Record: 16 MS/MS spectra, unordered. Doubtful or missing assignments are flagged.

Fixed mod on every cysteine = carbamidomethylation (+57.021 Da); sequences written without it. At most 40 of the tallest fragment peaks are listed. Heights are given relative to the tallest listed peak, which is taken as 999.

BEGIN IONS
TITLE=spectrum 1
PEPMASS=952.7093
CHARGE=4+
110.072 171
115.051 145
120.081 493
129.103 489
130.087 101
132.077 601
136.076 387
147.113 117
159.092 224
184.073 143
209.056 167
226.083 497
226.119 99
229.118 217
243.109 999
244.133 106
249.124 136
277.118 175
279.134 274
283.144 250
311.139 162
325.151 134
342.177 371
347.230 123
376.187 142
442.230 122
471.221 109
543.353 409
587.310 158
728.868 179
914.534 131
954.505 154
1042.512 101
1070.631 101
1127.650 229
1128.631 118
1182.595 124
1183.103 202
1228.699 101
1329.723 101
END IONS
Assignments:
115.05  internal GG
120.08  imm. F
129.10  y1-H2O
130.09  y1-NH3
136.08  imm. Y
147.11  y1
159.09  imm. W
226.08  b2-NH3
229.12  internal VE
243.11  b2
249.12  internal EF-CO
277.12  internal EF
283.14  internal FY-CO
311.14  internal FY
325.15  b3-NH3
342.18  b3
347.23  y3
376.19  internal VEF
442.23  internal PTDK
471.22  b4
543.35  y5
914.53  y8
1070.63  y10
1127.65  y11
1182.60  y21^2
1183.10  y21^2 isotope
1228.70  y12
1329.72  y13
Proposed sequence: NQVEFYFSDSNLPTDKFMWETTGGVENKPVSLK
Posterior probability: 90%
Calculated monoisotopic mass: 3806.8138 Da
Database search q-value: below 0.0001
Residues the ladder does not order: N1-Q2, F5-L12, P13-E20, G24-V25, E26-K28, P29-V30, S31-L32

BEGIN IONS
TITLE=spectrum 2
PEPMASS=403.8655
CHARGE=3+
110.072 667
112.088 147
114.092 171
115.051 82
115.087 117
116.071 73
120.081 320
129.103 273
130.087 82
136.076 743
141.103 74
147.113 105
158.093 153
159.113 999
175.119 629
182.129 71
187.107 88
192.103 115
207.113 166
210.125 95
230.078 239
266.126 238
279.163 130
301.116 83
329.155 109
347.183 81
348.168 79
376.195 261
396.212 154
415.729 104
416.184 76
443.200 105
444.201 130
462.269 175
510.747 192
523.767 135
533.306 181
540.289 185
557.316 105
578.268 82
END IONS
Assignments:
112.09  imm. R-NH3
136.08  imm. Y
158.09  y1-NH3
175.12  y1
415.73  y6^2
523.77  y8^2
Proposed sequence: YTDEQEIRR
Posterior probability: 90%
Calculated monoisotopic mass: 1208.5786 Da
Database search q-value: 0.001
Residues the ladder does not order: T2-D3, E4-R8

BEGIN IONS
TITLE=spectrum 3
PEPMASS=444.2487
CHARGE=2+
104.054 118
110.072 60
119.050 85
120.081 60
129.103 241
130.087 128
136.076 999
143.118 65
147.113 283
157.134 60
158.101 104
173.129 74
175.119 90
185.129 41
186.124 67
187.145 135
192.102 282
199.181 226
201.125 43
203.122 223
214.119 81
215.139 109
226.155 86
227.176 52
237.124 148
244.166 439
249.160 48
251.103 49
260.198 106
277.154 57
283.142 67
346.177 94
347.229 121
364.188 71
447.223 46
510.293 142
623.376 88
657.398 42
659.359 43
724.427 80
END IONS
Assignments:
129.10  y1-H2O
130.09  y1-NH3
136.08  imm. Y
147.11  y1
237.12  a2
260.20  y2
346.18  internal IYS-H2O
347.23  y3
364.19  internal IYS
510.29  y4
623.38  y5
724.43  y6
Proposed sequence: YTIYSIK
Posterior probability: 99%
Calculated monoisotopic mass: 886.4800 Da
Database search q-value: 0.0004
Residues the ladder does not order: none

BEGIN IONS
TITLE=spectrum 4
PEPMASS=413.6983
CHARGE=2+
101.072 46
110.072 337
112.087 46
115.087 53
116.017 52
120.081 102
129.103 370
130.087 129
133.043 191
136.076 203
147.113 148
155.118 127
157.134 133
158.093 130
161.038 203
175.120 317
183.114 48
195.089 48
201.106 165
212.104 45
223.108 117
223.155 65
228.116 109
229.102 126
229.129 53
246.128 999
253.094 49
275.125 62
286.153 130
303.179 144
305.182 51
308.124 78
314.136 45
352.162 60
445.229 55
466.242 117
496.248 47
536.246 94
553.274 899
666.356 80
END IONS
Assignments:
112.09  imm. R-NH3
133.04  a1
136.08  imm. Y
158.09  y1-NH3
175.12  y1
229.13  y2-NH3
246.13  a2
286.15  y3-NH3
303.18  y3
308.12  internal SYG
466.24  y4
536.25  y5-NH3
553.27  y5
666.36  y6
Proposed sequence: CISYGAR
Posterior probability: 99%
Calculated monoisotopic mass: 825.3803 Da
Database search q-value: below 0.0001
Residues the ladder does not order: G5-A6

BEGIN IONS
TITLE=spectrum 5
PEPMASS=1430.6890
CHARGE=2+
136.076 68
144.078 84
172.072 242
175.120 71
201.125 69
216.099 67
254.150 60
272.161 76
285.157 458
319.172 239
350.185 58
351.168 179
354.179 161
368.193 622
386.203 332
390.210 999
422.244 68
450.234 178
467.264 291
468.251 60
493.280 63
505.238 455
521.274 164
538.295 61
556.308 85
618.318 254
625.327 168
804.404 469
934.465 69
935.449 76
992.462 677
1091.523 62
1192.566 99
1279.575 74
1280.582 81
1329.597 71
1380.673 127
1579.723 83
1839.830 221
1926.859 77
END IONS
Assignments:
136.08  imm. Y
144.08  a2
172.07  b2
175.12  y1
201.13  internal TV
216.10  internal SQ
254.15  internal GLT-H2O
272.16  internal GLT
285.16  b3
319.17  y3
368.19  b4-H2O
386.20  b4
390.21  y4
467.26  b5-H2O
468.25  b5-NH3
505.24  y5
538.30  b6-H2O
556.31  b6
618.32  y6
625.33  b7-H2O
804.40  y7
934.47  b9
935.45  y8
992.46  y9
1091.52  y10
1192.57  y11
1380.67  y13
1579.72  y15
Proposed sequence: NGLTVASQYSPYAQTSTVGMWIDAGSR
Posterior probability: 99%
Calculated monoisotopic mass: 2859.3498 Da
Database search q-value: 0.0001
Residues the ladder does not order: N1-G2, V5-A6, S7-Y9, S10-Y12, A13-Q14, T15-S16, G25-S26

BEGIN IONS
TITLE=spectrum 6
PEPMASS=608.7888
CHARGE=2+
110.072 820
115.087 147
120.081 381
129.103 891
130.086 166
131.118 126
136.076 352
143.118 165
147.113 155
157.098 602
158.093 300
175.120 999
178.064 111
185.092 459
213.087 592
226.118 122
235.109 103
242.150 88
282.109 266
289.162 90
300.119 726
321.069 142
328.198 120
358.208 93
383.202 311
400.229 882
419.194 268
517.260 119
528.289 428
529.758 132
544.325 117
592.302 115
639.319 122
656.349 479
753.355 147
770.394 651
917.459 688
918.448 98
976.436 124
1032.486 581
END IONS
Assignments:
120.08  imm. F
157.10  a2
158.09  y1-NH3
175.12  y1
185.09  b2
213.09  internal PD
226.12  internal QP
282.11  b3-H2O
300.12  b3
383.20  y3-NH3
400.23  y3
528.29  y4
639.32  y5-NH3
656.35  y5
770.39  y6
917.46  y7
1032.49  y8
Proposed sequence: SPDFNQQPQR
Posterior probability: 99%
Calculated monoisotopic mass: 1215.5632 Da
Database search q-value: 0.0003
Residues the ladder does not order: S1-P2, P8-Q9

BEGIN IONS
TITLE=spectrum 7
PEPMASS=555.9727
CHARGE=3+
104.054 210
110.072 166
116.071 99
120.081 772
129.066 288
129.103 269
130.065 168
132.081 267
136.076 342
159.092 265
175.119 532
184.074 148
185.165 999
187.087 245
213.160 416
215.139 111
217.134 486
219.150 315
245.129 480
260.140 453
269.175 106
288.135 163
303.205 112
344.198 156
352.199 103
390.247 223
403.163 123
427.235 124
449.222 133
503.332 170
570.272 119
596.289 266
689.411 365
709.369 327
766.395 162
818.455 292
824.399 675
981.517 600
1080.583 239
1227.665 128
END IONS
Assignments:
120.08  imm. F
136.08  imm. Y
159.09  imm. W
175.12  y1
185.17  a2
213.16  b2
217.13  internal PF-CO
245.13  internal PF
344.20  internal PFV
390.25  y3
503.33  y4
689.41  y5
818.46  y6
981.52  y7
1080.58  y8
1227.67  y9
Proposed sequence: VLEPFVYEWISKR
Posterior probability: 99%
Calculated monoisotopic mass: 1664.8926 Da
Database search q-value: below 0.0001
Residues the ladder does not order: V1-L2, E3-P4, S11-K12

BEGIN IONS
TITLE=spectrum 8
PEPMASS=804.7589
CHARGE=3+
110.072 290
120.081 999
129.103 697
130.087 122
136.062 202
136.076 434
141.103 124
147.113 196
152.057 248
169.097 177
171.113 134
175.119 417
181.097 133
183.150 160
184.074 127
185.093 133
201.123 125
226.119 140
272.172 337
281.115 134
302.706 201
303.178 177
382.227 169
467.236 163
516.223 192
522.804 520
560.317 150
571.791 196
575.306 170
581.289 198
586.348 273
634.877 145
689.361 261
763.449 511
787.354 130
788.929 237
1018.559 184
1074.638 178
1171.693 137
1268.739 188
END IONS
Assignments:
110.07  imm. H
175.12  y1
272.17  y2
382.23  y7^2
467.24  b8-H3PO4^2
516.22  b8^2
586.35  y11^2
634.88  y12^2
763.45  y7
1074.64  y10
1171.69  y11
1268.74  y12
Proposed sequence: HRLS(ph)QSQNIPPPTIPPTPVPR
Posterior probability: 55%
Not ruled out: HRLSQS(ph)QNIPPPTIPPTPVPR - 35%

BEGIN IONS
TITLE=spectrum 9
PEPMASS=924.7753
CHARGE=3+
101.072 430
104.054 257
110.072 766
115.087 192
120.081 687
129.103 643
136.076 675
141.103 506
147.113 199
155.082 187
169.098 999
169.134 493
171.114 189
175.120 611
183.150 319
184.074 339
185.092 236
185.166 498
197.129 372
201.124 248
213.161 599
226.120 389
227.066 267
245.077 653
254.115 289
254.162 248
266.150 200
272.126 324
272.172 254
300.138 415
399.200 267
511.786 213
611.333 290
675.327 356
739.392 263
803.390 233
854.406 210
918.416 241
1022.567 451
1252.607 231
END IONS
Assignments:
101.07  imm. Q
104.05  imm. M
171.11  b2
175.12  y1
611.33  y5-CH4SO
675.33  y5
739.39  y6-CH4SO
803.39  y6
918.42  y7
Proposed sequence: LGES(ph)PSRPWGIPVPAMVDQPQM(ox)QR
Posterior probability: 55%
Not ruled out: LGESPS(ph)RPWGIPVPAMVDQPQM(ox)QR - 5%

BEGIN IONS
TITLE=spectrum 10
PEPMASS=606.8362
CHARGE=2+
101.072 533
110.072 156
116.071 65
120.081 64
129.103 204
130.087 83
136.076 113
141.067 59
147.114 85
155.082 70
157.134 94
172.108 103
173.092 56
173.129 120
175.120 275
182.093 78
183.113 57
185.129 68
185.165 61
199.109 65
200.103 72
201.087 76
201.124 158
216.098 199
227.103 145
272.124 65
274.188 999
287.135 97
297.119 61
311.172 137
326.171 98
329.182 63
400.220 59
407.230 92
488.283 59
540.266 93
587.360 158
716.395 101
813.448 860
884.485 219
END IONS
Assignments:
101.07  imm. Q
172.11  internal QA-CO
173.13  a2
175.12  y1
183.11  b2-H2O
199.11  internal PE-CO
200.10  internal QA
201.12  b2
216.10  internal SQ
227.10  internal PE
274.19  y2
287.14  internal SQA
311.17  b3-H2O
326.17  internal PEV
329.18  b3
400.22  b4
407.23  y7^2
488.28  y4
540.27  internal PEVVD
716.40  y6
813.45  y7
884.49  y8
Proposed sequence: LSQAPEVVDVR
Posterior probability: 99%
Calculated monoisotopic mass: 1211.6510 Da
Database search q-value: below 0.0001
Residues the ladder does not order: L1-S2, E6-V7, V8-D9

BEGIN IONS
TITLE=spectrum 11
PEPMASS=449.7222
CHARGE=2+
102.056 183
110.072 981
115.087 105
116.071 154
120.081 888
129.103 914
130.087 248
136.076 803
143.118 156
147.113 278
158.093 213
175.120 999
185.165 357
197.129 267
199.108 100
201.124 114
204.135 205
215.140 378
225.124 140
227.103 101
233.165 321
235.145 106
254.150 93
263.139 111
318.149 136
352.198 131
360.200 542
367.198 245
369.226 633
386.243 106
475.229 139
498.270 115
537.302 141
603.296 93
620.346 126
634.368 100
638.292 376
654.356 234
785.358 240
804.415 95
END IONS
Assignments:
120.08  imm. F
136.08  imm. Y
158.09  y1-NH3
175.12  y1
233.17  a2
360.20  y3
475.23  y4
638.29  y5
785.36  y6
Proposed sequence: IFYDGQR
Posterior probability: 99%
Calculated monoisotopic mass: 897.4345 Da
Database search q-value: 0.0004
Residues the ladder does not order: G5-Q6

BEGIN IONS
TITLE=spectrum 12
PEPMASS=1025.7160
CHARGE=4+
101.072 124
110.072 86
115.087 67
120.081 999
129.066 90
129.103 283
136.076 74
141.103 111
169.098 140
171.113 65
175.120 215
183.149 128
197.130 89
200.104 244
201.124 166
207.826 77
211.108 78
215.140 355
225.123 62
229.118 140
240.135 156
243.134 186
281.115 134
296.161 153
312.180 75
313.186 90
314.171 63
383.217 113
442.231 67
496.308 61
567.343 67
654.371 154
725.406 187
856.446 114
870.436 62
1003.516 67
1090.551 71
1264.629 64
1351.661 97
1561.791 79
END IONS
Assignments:
101.07  imm. Q
110.07  imm. H
120.08  imm. F
175.12  y1
200.10  internal AQ
201.12  internal IS
215.14  a2
225.12  b2-H2O
243.13  b2
296.16  b3-H2O
312.18  y2
313.19  internal IAQ
314.17  b3
383.22  y3
442.23  b4
496.31  y4
567.34  y5
654.37  y6
725.41  y7
856.45  y8
1003.52  y9
1090.55  y10
1264.63  y12
1351.66  y13
1561.79  y15
Proposed sequence: EIAQPTGDKTAAQFSVS(ph)PSTFQS(ph)PISSSSFMASALAHR
Posterior probability: 25%
Not ruled out: EIAQPTGDKTAAQFS(ph)VSPSTFQS(ph)PISSSSFMASALAHR - 5%; EIAQPTGDKTAAQFS(ph)VS(ph)PSTFQSPISSSSFMASALAHR - 5%; EIAQPTGDKTAAQFSVS(ph)PS(ph)TFQSPISSSSFMASALAHR - 5%

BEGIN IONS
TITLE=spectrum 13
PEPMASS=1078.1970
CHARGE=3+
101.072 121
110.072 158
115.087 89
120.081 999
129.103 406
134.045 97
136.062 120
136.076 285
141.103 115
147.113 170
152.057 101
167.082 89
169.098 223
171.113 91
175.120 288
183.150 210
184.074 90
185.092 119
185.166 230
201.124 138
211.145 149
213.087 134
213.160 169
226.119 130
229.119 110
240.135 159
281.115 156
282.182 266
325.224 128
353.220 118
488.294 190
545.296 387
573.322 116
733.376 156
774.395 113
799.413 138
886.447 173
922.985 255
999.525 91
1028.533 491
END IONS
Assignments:
101.07  imm. Q
120.08  imm. F
129.10  y1-H2O
136.08  imm. Y
147.11  y1
185.17  a2
213.16  b2
240.14  internal APA
282.18  b3-H2O
353.22  b4-H2O
545.30  y5
733.38  y7
Proposed sequence: VLSAPALETGPDKFFAAYGGS(ph)LQVSTPTAEK
Posterior probability: 35%
Not ruled out: VLSAPALETGPDKFFAAY(ph)GGSLQVSTPTAEK - 5%

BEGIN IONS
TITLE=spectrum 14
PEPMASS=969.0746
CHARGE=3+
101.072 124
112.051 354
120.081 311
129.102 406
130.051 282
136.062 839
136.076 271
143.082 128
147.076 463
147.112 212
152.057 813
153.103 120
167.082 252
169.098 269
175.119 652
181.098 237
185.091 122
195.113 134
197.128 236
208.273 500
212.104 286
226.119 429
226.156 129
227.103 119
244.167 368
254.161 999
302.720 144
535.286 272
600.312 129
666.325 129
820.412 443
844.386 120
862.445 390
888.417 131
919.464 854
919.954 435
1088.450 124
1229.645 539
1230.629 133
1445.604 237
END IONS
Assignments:
101.07  imm. Q
175.12  y1
254.16  b2
535.29  y5
666.33  y6
820.41  y16^2
862.45  y8
919.46  y9
1229.65  y12
Proposed sequence: RPSGGS(ph)MM(ox)GQT(ph)PPESPNVGPVMGTTTR
Posterior probability: 25%
Not ruled out: RPSGGS(ph)M(ox)MGQT(ph)PPESPNVGPVMGTTTR - 20%; RPSGGSM(ox)MGQT(ph)PPES(ph)PNVGPVMGTTTR - 15%; RPS(ph)GGSM(ox)MGQT(ph)PPESPNVGPVMGTTTR - 15%

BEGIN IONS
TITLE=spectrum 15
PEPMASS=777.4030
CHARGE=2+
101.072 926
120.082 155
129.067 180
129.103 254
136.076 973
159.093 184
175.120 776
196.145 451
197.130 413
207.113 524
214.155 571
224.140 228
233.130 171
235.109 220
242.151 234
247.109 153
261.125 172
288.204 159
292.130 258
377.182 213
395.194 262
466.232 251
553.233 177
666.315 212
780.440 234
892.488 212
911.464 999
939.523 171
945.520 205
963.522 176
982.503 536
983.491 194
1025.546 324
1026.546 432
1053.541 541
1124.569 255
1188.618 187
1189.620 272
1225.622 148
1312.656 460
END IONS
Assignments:
101.07  a1
136.08  imm. Y
175.12  y1
214.16  a2
224.14  b2-H2O
233.13  internal PY-CO
242.15  b2
261.13  internal PY
553.23  internal PYYE
666.32  internal PYYEI
911.46  y7
982.50  y8
1053.54  y9
1124.57  y10
1225.62  y11
1312.66  y12
Proposed sequence: QLSTAAAPYYEIAR
Posterior probability: 99%
Calculated monoisotopic mass: 1552.7886 Da
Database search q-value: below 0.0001
Residues the ladder does not order: Q1-L2, P8-A13

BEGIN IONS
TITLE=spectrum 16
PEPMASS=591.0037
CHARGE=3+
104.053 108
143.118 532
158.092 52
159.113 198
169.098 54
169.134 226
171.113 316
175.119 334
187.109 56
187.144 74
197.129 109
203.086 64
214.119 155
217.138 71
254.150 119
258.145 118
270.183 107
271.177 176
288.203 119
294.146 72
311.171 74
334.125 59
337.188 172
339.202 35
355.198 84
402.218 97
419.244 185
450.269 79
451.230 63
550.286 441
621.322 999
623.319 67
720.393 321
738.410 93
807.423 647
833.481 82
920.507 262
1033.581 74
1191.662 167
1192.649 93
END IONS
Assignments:
104.05  imm. M
143.12  a2
158.09  y1-NH3
159.11  internal SV-CO
169.10  internal SV-H2O
169.13  internal PV-CO
171.11  b2
175.12  y1
187.11  internal SV
197.13  internal PV
203.09  internal AM
214.12  internal VN
254.15  internal PVG
258.15  internal VGT
270.18  b3
271.18  y2-NH3
288.20  y2
311.17  internal VNP
334.13  internal AMM
355.20  internal PVGT
402.22  y3-NH3
419.24  y3
550.29  y4
621.32  y5
720.39  y6
738.41  b8
807.42  y7
920.51  y8
1191.66  y11
Proposed sequence: GIVNPVGTILSVAMMLR
Posterior probability: 99%
Calculated monoisotopic mass: 1769.9896 Da
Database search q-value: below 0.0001
Residues the ladder does not order: G1-I2, N4-V6, G7-T8

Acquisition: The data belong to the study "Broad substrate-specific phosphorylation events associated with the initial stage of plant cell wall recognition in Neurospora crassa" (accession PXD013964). This one is from Neurospora crassa. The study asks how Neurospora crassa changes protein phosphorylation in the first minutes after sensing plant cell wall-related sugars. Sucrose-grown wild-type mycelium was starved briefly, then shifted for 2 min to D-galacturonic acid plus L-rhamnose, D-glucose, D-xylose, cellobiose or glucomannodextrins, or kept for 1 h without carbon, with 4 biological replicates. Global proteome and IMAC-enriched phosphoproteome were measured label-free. The protease here was trypsin. Instrument | Q Exactive.